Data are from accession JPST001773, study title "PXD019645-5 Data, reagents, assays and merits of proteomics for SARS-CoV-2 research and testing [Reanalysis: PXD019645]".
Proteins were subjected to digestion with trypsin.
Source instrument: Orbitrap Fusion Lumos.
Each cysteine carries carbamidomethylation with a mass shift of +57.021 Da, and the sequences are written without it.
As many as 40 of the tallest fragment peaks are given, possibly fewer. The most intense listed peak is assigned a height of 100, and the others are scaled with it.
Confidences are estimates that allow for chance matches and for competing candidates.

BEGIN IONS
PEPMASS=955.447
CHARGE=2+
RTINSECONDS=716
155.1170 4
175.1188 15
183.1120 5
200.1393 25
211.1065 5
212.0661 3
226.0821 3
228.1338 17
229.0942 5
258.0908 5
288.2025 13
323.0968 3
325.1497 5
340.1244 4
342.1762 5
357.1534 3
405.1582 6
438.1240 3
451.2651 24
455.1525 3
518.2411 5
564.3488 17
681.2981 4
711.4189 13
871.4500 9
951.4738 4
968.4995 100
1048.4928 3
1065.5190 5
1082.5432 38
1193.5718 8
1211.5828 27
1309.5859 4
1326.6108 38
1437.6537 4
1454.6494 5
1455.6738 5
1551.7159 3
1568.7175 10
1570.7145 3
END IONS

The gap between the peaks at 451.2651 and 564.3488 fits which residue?
Gap: 113.0837 | Match: leucine or isoleucine (L/I) | Residue mass: 113.0841

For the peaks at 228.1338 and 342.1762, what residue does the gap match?
A gap of 114.0424 fits asparagine (N), residue mass 114.0429.

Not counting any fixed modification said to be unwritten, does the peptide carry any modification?
No reportable modification.

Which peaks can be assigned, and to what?
y7: 968.4995
y10: 1326.6108
y8: 1082.5432
y9: 1211.5828
a2: 200.1393
y3: 451.2651
y4: 564.3488
b2: 228.1338
y1: 175.1188
y2: 288.2025
y5: 711.4189
y12: 1568.7175
y6: 871.4500
y9-H2O: 1193.5718
PCF internal: 405.1582
b2-NH3: 211.1065
b3-NH3: 325.1497
PCFL internal: 518.2411
NN internal: 229.0942
b3: 342.1762
y8-NH3: 1065.5190
PC internal: 258.0908
y7-NH3: 951.4738
y11-NH3: 1437.6537
b6-H2O: 681.2981
y10-NH3: 1309.5859
NNQ internal: 357.1534

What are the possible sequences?
NLNNQDENPCFLYLR
Probability correct: 99%